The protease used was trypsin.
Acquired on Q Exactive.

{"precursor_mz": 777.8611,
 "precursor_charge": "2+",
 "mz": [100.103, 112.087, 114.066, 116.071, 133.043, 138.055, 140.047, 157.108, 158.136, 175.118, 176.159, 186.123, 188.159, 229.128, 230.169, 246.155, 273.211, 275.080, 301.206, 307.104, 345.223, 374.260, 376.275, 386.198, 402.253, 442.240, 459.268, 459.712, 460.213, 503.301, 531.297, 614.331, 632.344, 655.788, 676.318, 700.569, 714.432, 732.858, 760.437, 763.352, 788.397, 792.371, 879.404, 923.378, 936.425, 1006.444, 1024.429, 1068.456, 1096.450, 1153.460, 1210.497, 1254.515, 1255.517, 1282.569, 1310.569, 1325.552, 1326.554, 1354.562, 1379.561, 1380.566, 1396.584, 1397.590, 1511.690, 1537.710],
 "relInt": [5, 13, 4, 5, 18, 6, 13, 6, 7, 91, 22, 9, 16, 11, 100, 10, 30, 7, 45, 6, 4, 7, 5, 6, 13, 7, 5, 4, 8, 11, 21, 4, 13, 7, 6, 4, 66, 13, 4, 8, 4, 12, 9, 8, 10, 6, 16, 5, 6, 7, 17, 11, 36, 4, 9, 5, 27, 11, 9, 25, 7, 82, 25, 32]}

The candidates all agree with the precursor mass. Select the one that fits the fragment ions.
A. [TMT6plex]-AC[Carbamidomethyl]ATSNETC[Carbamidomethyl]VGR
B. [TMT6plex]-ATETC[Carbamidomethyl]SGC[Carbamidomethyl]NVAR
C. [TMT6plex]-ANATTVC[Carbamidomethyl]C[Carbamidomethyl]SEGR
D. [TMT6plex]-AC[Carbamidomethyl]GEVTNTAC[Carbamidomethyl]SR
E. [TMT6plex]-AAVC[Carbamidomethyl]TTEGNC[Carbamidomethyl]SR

Candidate B: [TMT6plex]-ATETC[Carbamidomethyl]SGC[Carbamidomethyl]NVAR.

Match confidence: 99%
Annotation:
- y1, 175.12
- y2, 246.16
- y3, 345.22
- y4, 459.27
- y6, 676.32
- y7, 763.35
- y8, 923.38
- y9, 1024.43
- y10, 1153.46
- y11, 1254.52
- b1, 301.21
- b2, 402.25
- b3, 531.30
- b4, 632.34
- b5, 792.37
- b6, 879.40
- b7, 936.43
- b8, 1096.45
- b9, 1210.50
- y1-H2O, 157.11
- y2-NH3, 229.13
- y4-NH3, 442.24
- b4-H2O, 614.33
- a1, 273.21
- a2, 374.26
- a3, 503.30
- a8, 1068.46
- Imm-R-NH3, 112.09
- Imm-C(cam), 133.04
- cleaved tag, 230.17